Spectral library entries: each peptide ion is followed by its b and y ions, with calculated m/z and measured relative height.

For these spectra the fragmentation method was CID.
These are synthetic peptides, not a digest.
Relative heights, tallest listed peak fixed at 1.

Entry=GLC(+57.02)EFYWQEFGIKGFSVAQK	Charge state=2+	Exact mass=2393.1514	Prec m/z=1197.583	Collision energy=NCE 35
346.208 0.08 y3
445.277 0.10 y4
460.186 0.07 b4
532.309 0.25 y5
591.338 0.05 y11 2+
607.254 0.13 b5
679.377 0.13 y6
736.399 0.95 y7
770.318 0.19 b6
812.928 0.11 y14 2+
858.398 0.01 b14 2+
864.494 0.88 y8
894.459 0.27 y15 2+
931.932 0.02 b15 2+
956.397 0.25 b7
967.994 0.42 y16 2+
975.448 0.02 b16 2+
977.578 0.22 y9
1024.982 0.06 b17 2+
1032.515 0.20 y17 2+
1034.599 1.00 y10
1060.501 0.07 b18 2+
1084.456 0.16 b8
1181.668 0.76 y11
1213.498 0.15 b9
1310.710 0.61 y12
1360.567 0.27 b10
1417.588 0.14 b11
1438.769 0.50 y13
1530.672 0.35 b12
1624.848 0.78 y14
1658.767 0.04 b13
1715.789 0.06 b14
1787.911 0.25 y15
1862.857 0.17 b15
1934.980 0.06 y16
1949.889 0.04 b16

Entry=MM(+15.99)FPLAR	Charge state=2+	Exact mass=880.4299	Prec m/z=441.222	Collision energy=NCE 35
175.119 0.03 y1
228.650 0.01 y4 2+
246.156 0.04 y2
279.083 0.36 b2
302.184 0.02 y5 2+
359.240 0.02 y3
375.702 0.10 y6 2+
426.152 0.35 b3
456.293 0.59 y4
523.204 0.01 b4
603.361 1.00 y5
636.288 0.04 b5
707.326 0.03 b6
750.397 0.07 y6

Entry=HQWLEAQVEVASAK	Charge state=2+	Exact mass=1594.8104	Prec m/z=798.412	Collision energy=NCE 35
266.125 0.13 b2
305.182 0.07 y3
352.203 0.01 y7 2+
376.219 0.05 y4
416.232 0.01 y8 2+
447.217 0.01 b7 2+
451.751 0.01 y9 2+
452.204 0.09 b3
475.287 0.07 y5
496.751 0.03 b8 2+
516.272 0.01 y10 2+
561.272 0.04 b9 2+
565.288 0.09 b4
572.814 0.01 y11 2+
604.330 0.10 y6
610.807 0.06 b10 2+
646.325 0.01 b11 2+
665.854 0.01 y12 2+
689.841 0.01 b12 2+
694.331 0.13 b5
703.398 0.11 y7
725.360 0.01 b13 2+
729.883 0.09 y13 2+
765.368 0.07 b6
831.457 0.11 y8
893.426 0.07 b7
902.494 0.31 y9
992.495 0.08 b8
1031.537 0.34 y10
1121.537 0.12 b9
1144.621 0.42 y11
1220.606 0.08 b10
1291.643 0.07 b11
1330.700 1.00 y12
1378.675 0.03 b12
1449.712 0.02 b13
1458.759 0.07 y13

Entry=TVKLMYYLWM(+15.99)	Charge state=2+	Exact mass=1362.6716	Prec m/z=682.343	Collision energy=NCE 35
201.123 0.01 b2
329.218 0.07 b3
352.133 0.61 y2
442.302 0.11 b4
450.238 0.01 b7 2+
465.217 0.56 y3
506.780 0.01 b8 2+
573.343 0.69 b5
582.285 0.07 y8 2+
599.820 0.08 b9 2+
628.280 1.00 y4
631.819 0.01 y9 2+
736.406 0.85 b6
791.343 0.84 y5
899.470 0.74 b7
922.384 0.13 y6
1012.554 0.84 b8
1035.468 0.27 y7
1163.563 0.26 y8
1198.633 0.52 b9

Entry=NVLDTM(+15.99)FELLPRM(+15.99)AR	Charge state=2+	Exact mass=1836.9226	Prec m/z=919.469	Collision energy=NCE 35
327.203 0.02 b3
393.191 0.02 y3
442.230 0.01 b4
501.282 0.04 y8 2+
543.277 0.04 b5
646.345 0.11 y5
648.334 0.01 y10 2+
690.313 0.02 b6
698.857 1.00 y11 2+
723.376 0.03 b12 2+
756.371 0.10 y12 2+
759.429 0.03 y6
812.913 0.09 y13 2+
832.413 0.05 b14 2+
837.381 0.04 b7
862.447 0.12 y14 2+
872.513 0.16 y7
966.424 0.07 b8
1001.556 0.03 y8
1079.508 0.06 b9
1148.625 0.08 y9
1192.592 0.06 b10
1289.645 0.01 b11
1295.660 0.01 y10
1396.708 0.01 y11
1445.746 0.03 b12
1511.734 0.01 y12
1592.781 0.01 b13
1624.819 0.01 y13
1663.818 0.06 b14

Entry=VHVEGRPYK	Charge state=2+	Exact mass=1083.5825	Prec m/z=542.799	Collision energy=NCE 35
233.126 0.02 b4 2+
237.135 0.49 b2
282.169 0.01 y4 2+
310.176 0.01 y2
336.203 0.26 b3
388.214 0.02 b7 2+
407.229 0.03 y3
424.735 0.03 y7 2+
465.246 0.10 b4
469.746 0.11 b8 2+
493.264 0.50 y8 2+
563.330 0.01 y4
620.352 0.16 y5
678.368 0.07 b6
749.394 0.40 y6
775.421 0.01 b7
848.462 1.00 y7
938.484 0.05 b8
985.521 0.01 y8

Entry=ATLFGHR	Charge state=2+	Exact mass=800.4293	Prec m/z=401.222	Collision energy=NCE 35
173.092 0.14 b2
175.119 0.15 y1
258.638 0.02 y4 2+
286.176 0.05 b3
312.178 0.05 y2
315.180 0.79 y5 2+
365.703 0.16 y6 2+
369.199 0.46 y3
433.245 0.04 b4
490.266 0.01 b5
516.268 1.00 y4
627.325 0.05 b6
629.352 0.44 y5
730.399 0.01 y6

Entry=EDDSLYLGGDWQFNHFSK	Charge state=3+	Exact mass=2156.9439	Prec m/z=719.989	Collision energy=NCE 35
234.145 0.01 y2
245.077 0.01 b2
360.104 0.02 b3
381.213 0.01 y3
390.195 0.02 y6 2+
447.136 0.02 b4
454.225 0.01 y7 2+
518.272 0.02 y4
547.264 0.04 y8 2+
560.220 0.03 b5
604.778 0.06 y9 2+
632.315 0.05 y5
633.289 0.12 y10 2+
661.799 0.67 y11 2+
779.383 0.03 y6
799.873 1.00 y13 2+
836.367 0.03 b7
856.415 0.18 y14 2+
889.376 0.02 b15 2+
893.389 0.03 b8
899.931 0.09 y15 2+
907.442 0.04 y7
950.410 0.02 b9
957.444 0.14 y16 2+
1006.427 0.01 b17 2+
1014.958 0.02 y17 2+
1065.437 0.01 b10
1093.521 0.03 y8
1208.548 0.01 y9
1265.570 0.01 y10
1322.591 0.01 y11
1379.575 0.01 b12
1640.686 0.01 b14

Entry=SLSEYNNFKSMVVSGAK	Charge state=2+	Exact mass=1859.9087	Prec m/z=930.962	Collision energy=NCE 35
275.171 0.04 y3
288.155 0.02 b3
362.203 0.30 y4
417.198 0.05 b4
453.758 0.01 y9 2+
461.272 0.27 y5
527.292 0.02 y10 2+
542.259 0.02 b9 2+
560.340 0.13 y6
580.261 0.03 b5
584.313 0.05 y11 2+
585.775 0.01 b10 2+
641.335 0.15 y12 2+
651.295 0.02 b11 2+
691.381 0.16 y7
694.304 0.03 b6
700.829 0.02 b12 2+
722.866 0.56 y13 2+
750.364 0.02 b13 2+
778.413 0.73 y8
787.388 0.11 y14 2+
808.347 0.06 b7
822.390 0.14 b15 2+
830.904 1.00 y15 2+
857.909 0.12 b16 2+
887.446 0.12 y16 2+
906.508 0.45 y9
955.416 0.08 b8
1053.576 0.29 y10
1083.510 0.05 b9
1167.619 0.28 y11
1170.543 0.06 b10
1281.662 0.38 y12
1301.583 0.06 b11
1400.651 0.15 b12
1444.725 0.15 y13
1499.720 0.14 b13
1573.768 0.04 y14
1586.752 0.04 b14
1643.773 0.04 b15
1660.800 0.03 y15
1714.811 0.06 b16

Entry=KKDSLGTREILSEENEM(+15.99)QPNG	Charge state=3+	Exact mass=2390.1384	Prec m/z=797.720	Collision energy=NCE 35
230.132 0.01 b4 2+
257.197 0.01 b2
287.135 0.10 y3
315.184 0.01 b6 2+
372.224 0.02 b3
415.194 0.01 y4
459.256 0.01 b4
508.280 0.01 b9 2+
562.229 0.02 y5
564.822 0.03 b10 2+
572.340 0.02 b5
621.364 0.05 b11 2+
629.362 0.01 b6
691.272 0.01 y6
729.402 0.06 b13 2+
730.409 0.02 b7
805.315 0.01 y7
831.375 0.01 y14 2+
850.944 0.03 b15 2+
886.510 0.01 b8
910.410 0.01 y16 2+
915.466 0.10 b16 2+
934.357 0.01 y8
988.983 0.17 b17 2+
1010.468 0.03 y18 2+
1015.553 0.01 b9
1053.013 1.00 b18 2+
1063.400 0.01 y9
1067.981 0.01 y19 2+
1101.539 0.01 b19 2+
1128.637 0.01 b10
1132.029 0.02 y20 2+
1150.432 0.02 y10
1158.560 0.01 b20 2+
1241.721 0.01 b11
1263.516 0.01 y11
1376.600 0.01 y12
1505.642 0.01 y13

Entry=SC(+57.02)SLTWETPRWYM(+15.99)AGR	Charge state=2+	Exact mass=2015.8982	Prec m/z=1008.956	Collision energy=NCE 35
303.178 0.08 y3
335.102 0.11 b3
448.186 0.04 b4
450.213 0.10 y4
549.234 0.34 b5
577.282 0.42 y9 2+
609.782 0.10 b10 2+
613.276 0.13 y5
641.803 0.15 y10 2+
702.822 0.25 b11 2+
735.313 0.73 b6
785.367 0.20 y12 2+
799.356 0.32 y6
841.909 0.19 y13 2+
857.871 0.10 b13 2+
864.356 0.37 b7
885.425 0.41 y14 2+
893.390 0.15 b14 2+
921.901 0.18 b15 2+
955.457 1.00 y7
965.403 0.78 b8
965.440 0.78 y15 2+
1052.509 0.27 y8
1153.557 0.52 y9
1218.557 0.58 b10
1282.600 0.12 y10
1404.636 0.28 b11
1468.679 0.06 y11
1567.700 0.41 b12
1569.727 0.03 y12
1682.811 0.01 y13
1714.735 0.14 b13
1769.843 0.02 y14
1785.772 0.02 b14
1842.794 0.20 b15
1929.873 0.02 y15

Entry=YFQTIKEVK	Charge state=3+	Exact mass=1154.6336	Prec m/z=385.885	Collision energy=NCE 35
123.594 0.01 y2 2+
147.113 0.08 y1
188.116 0.01 y3 2+
246.181 0.42 y2
252.163 0.01 y4 2+
308.705 0.01 y5 2+
311.139 0.10 b2
359.229 0.03 y6 2+
375.224 0.03 y3
423.258 0.36 y7 2+
439.198 0.02 b3
455.737 0.13 b7 2+
496.792 1.00 y8 2+
503.319 0.03 y4
505.271 0.07 b8 2+
540.245 0.02 b4
616.403 0.01 y5
653.329 0.01 b5
717.451 0.04 y6
781.424 0.01 b6
845.509 0.01 y7
910.467 0.01 b7

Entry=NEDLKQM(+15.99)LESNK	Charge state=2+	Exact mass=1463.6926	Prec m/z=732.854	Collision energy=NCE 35
244.093 0.42 b2
261.156 0.12 y2
348.188 0.64 y3
359.120 0.78 b3
369.179 0.02 y6 2+
433.208 0.01 y7 2+
438.200 0.03 b7 2+
472.204 0.43 b4
477.230 0.38 y4
497.255 0.12 y8 2+
553.797 0.98 y9 2+
559.263 0.06 b9 2+
590.314 0.32 y5
600.299 0.19 b5
602.779 0.16 b10 2+
611.311 0.71 y10 2+
659.801 0.04 b11 2+
675.832 0.23 y11 2+
728.357 0.01 b6
737.350 0.15 y6
865.408 1.00 y7
875.393 0.16 b7
988.477 0.24 b8
993.503 0.77 y8
1106.587 0.43 y9
1117.519 0.50 b9
1204.551 0.19 b10
1221.614 0.28 y10
1318.594 0.15 b11
1350.657 0.01 y11

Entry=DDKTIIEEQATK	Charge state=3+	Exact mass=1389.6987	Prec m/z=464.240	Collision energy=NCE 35
147.113 0.06 y1
160.102 0.01 y3 2+
224.132 0.01 y4 2+
231.061 0.08 b2
248.160 0.14 y2
287.148 0.02 b5 2+
288.653 0.06 y5 2+
319.198 0.15 y3
343.690 0.48 b6 2+
353.174 0.22 y6 2+
359.156 0.04 b3
408.211 0.32 b7 2+
409.716 0.40 y7 2+
447.256 0.21 y4
460.204 0.01 b4
466.258 0.01 y8 2+
472.732 0.10 b8 2+
516.782 0.01 y9 2+
536.761 0.11 b9 2+
572.280 0.19 b10 2+
573.288 1.00 b5
576.299 0.48 y5
580.830 0.28 y10 2+
622.804 0.17 b11 2+
638.343 0.04 y11 2+
686.372 0.30 b6
705.341 0.84 y6
815.415 0.07 b7
818.425 0.05 y7
944.457 0.01 b8
1032.557 0.01 y9
1072.516 0.01 b9
1143.553 0.01 b10